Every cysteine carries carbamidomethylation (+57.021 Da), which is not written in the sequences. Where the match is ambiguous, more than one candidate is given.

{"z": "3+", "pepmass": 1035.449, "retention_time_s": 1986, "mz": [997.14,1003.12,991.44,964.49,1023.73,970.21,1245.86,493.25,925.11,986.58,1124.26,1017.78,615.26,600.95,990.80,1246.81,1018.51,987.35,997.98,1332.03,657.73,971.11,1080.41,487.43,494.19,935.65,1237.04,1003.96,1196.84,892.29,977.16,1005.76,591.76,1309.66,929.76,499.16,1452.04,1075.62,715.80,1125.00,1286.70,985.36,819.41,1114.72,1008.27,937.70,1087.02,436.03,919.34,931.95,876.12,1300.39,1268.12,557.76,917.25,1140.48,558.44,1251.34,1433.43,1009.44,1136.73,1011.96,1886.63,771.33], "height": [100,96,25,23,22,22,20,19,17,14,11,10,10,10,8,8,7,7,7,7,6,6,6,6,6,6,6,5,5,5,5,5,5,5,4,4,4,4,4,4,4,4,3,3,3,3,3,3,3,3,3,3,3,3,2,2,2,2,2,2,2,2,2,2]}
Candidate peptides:
1. ALEEGDGSVSGSS[+79.9663]PRS[+79.9663]DISQPASQDGVRR (very low)
2. ALEEGDGSVS[+79.9663]GSSPRS[+79.9663]DISQPASQDGVRR (very low)
3. ALEEGDGS[+79.9663]VSGSSPRS[+79.9663]DISQPASQDGVRR (very low)
4. ALEEGDGSVSGSS[+79.9663]PRSDIS[+79.9663]QPASQDGVRR (very low)
Fragment annotation for the first candidate:
487.43 → y4
493.25 → y9(2+)
600.95 → y11(2+)
925.11 → y16(2+)
1080.41 → y19(2+)
1124.26 → y20(2+)
1245.86 → y23(2+)
615.26 → b6
1309.66 → b25(2+)
876.12 → y16-H3PO4(2+)
1196.84 → y23-H3PO4(2+)
1003.12 → parent-H3PO4(3+)

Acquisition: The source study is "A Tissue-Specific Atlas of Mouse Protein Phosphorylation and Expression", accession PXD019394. Source species: Mus musculus. Experimental condition: run type: fraction series; material: testis; extract: phosphopeptides, SCX-IMAC enrichment; fraction: 8. Enzyme used for proteolysis: trypsin. Fragmentation: CID; instrument: LTQ Orbitrap. The fragment scans are low resolution (about ±0.5 m/z).